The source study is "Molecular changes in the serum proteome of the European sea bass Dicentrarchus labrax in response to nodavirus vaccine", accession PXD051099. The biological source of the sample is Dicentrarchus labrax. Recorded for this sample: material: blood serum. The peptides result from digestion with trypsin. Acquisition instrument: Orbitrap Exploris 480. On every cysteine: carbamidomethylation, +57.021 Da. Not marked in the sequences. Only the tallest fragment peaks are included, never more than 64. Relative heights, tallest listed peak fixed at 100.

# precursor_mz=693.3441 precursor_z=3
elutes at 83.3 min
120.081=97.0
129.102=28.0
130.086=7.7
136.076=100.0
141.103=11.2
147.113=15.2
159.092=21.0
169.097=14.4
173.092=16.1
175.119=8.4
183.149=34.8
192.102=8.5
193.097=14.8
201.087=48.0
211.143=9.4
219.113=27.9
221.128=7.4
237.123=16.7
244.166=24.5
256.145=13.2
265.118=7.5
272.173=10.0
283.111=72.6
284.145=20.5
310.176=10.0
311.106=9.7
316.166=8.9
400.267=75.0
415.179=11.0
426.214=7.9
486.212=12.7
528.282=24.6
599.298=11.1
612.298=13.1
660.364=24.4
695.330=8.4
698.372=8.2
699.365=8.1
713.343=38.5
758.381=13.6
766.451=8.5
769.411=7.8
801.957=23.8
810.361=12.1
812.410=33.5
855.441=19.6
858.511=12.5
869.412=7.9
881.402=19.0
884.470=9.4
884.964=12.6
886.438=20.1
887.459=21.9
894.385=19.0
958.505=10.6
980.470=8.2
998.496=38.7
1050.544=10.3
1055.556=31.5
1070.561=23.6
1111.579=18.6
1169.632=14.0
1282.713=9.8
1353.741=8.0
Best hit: M[Oxidation]YPWMALVAIQNEDPRK (0.95)
Modifications: oxidation on M1
Molecular formula: C93H144N24O26S2
Calculated mass: 2077.0125 Da
Bonds covered: 9 of 16
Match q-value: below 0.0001
Protein: C3/C5 convertase (LOC127363596, A0A8C4EH92)
Species: Dicentrarchus labrax
Neutral mass: 2077.010 Da
Order not shown by the fragments: M1-Y2, P3-M5, A9-I10, N12-D14, P15-R16
Ions assigned: y1-H2O+ = 129.102 | y1-NH3+ = 130.086 | imm. Y = 136.076 | y1+ = 147.113 | imm. W = 159.092 | a2+ = 283.111 | b2+ = 311.106 | y3+ = 400.267 | int. PWM = 415.179 | int. PWMAL = 599.298 | int. PWMALV = 698.372 | y6+ = 758.381 | y7-NH3+ = 869.412 | y15++ = 884.470 | y15++ 13C = 884.964 | y7+ = 886.438 | y9+ = 1070.561 | y10+ = 1169.632 | y11+ = 1282.713 | y12+ = 1353.741